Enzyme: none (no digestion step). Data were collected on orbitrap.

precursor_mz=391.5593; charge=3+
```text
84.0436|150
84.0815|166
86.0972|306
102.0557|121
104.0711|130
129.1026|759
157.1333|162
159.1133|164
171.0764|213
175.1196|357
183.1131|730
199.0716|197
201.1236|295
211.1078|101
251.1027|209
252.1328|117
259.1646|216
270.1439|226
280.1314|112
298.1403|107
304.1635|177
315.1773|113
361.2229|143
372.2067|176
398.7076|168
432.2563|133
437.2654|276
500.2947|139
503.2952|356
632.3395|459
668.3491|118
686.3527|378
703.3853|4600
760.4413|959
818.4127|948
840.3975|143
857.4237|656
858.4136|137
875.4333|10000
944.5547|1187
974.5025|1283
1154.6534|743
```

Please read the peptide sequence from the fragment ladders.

With m/z 391.5593 and charge 3+, the precursor has a neutral mass of 1171.656 Da.

y series, C-terminal end first, starting from the mass of water plus a proton (19.018):
y1 175.1196: +156.1018 = R
y2 304.1635: +129.0439 = E
y3 432.2563: +128.0928 = K
y4 503.2952: +71.0389 = A
y5 632.3395: +129.0443 = E
y6 760.4413: +128.1018 = K
y8 944.5547: +184.1134 = a gap that may be A + L/I (this step gives no order)
Step from the final y ion to the whole peptide (MH+): 228.11 = a gap that may be D + L/I, or E + V, or M + P (this step gives no order)

So far the sequence reads <gap 228.11><gap 184.1134>KEAKER, with masses in place of the unread parts.

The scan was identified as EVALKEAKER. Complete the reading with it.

228.11 = EV (calculated 228.111)
184.1134 = AL (calculated 184.121)
Peptide mass: 1171.656 Da (calculated).

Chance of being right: 99%
Assigned peaks: 84.04 = imm E-H2O | 84.08 = imm K-NH3 | 86.10 = imm L/I | 102.06 = a1 | 175.12 = y1 | 201.12 = a2 | 211.11 = b2-H2O | 304.16 = y2 | 372.21 = y6-NH3²⁺ | 432.26 = y3 | 437.27 = y7²⁺ | 503.30 = y4 | 632.34 = y5 | 760.44 = y6 | 944.55 = y8